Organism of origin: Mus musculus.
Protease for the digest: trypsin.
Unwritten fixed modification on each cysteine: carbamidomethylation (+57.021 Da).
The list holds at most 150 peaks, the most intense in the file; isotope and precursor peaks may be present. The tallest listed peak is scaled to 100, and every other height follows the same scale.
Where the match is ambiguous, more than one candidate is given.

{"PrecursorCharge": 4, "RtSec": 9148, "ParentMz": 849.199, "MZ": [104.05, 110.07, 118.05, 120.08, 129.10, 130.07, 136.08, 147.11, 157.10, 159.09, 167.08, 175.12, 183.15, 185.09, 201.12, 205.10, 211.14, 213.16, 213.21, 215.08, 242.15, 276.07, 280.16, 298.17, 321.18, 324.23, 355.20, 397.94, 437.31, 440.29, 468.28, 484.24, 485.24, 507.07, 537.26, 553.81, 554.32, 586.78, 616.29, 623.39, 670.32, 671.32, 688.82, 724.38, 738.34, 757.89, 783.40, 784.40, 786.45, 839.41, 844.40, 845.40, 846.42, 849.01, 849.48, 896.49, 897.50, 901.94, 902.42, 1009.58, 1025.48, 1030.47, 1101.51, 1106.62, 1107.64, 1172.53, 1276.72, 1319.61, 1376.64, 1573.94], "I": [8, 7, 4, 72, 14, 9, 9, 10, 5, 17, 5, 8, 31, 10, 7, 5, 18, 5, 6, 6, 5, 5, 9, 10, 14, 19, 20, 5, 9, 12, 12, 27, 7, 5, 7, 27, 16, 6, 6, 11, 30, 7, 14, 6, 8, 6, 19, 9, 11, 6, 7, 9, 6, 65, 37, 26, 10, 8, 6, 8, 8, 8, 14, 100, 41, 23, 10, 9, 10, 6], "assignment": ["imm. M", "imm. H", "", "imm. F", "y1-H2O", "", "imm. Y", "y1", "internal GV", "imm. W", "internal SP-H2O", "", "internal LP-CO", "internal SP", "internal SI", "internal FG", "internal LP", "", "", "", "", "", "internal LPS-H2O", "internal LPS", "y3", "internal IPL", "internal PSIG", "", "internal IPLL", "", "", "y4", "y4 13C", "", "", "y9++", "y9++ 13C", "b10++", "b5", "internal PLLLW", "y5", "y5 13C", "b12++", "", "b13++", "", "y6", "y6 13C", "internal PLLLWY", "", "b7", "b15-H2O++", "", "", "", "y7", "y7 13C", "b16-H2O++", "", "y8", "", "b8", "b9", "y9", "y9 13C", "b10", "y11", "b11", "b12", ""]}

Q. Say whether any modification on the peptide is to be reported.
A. No modifications to list.

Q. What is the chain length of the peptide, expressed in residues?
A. Peptide length = 30 residues.

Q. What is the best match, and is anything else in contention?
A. FSPHFLDWAAFGVMTLPSIGIPLLLWYSSK - 0.99

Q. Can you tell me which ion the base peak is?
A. m/z 1106.62 is labelled y9, which refers to the last 9 residues (PLLLWYSSK), charge 1+.